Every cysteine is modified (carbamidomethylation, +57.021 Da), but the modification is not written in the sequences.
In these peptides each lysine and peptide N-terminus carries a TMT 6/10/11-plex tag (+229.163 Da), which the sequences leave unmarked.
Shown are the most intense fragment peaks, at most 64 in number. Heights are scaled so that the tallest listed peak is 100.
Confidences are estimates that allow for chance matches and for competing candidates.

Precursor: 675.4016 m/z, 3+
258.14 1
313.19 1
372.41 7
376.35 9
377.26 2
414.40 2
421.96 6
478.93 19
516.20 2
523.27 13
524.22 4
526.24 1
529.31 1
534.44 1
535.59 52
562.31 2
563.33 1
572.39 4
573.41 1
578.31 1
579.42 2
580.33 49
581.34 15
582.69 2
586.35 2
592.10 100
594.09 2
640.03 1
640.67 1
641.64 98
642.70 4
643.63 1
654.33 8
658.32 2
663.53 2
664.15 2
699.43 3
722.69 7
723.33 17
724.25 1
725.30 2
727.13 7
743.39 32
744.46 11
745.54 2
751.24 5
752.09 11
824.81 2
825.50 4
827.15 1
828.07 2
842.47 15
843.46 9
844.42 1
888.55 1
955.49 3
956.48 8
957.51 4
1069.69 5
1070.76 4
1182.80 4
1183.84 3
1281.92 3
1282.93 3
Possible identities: {"TVVGLQELIVYGM[Oxidation]K": 0.99}
Modifications: oxidation on M13
Molecular formula: C87[13C]8H160N18[15N]2O25S
Explained intensity: 86%
Bonds covered: 8 of 13
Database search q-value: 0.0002
Stretches of unproven order: T1-L5, Q6-E7
Labelled peaks: 376.35: y(1), 523.27: y(2), 580.33: y(3), 743.39: y(4), 372.41: y(4)(2+), 842.47: y(5), 421.96: y(5)(2+), 955.49: y(6), 699.43: b(5), 956.48: b(7), 478.93: b(7)(2+), 1069.69: b(8), 535.59: b(8)(2+), 1182.80: b(9), 592.10: b(9)(2+), 1281.92: b(10), 641.64: b(10)(2+), 723.33: b(11)(2+), 562.31: y(3)-18, 725.30: y(4)-18, 654.33: y(9)-18(2+), 377.26: y(1) isotope, 524.22: y(2) isotope, 563.33: y(3)-18 isotope, 581.34: y(3) isotope, 744.46: y(4) isotope, 843.46: y(5) isotope, 957.51: b(7) isotope, 1070.76: b(8) isotope, 1183.84: b(9) isotope

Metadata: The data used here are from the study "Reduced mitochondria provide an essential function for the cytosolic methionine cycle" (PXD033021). The origin of the sample is Paratrimastix pyriformis. Cleavage enzyme: trypsin. Peptides were fragmented with CID and the spectra were recorded on Orbitrap Fusion. Fragment masses are of low resolution, good to about 0.5 m/z.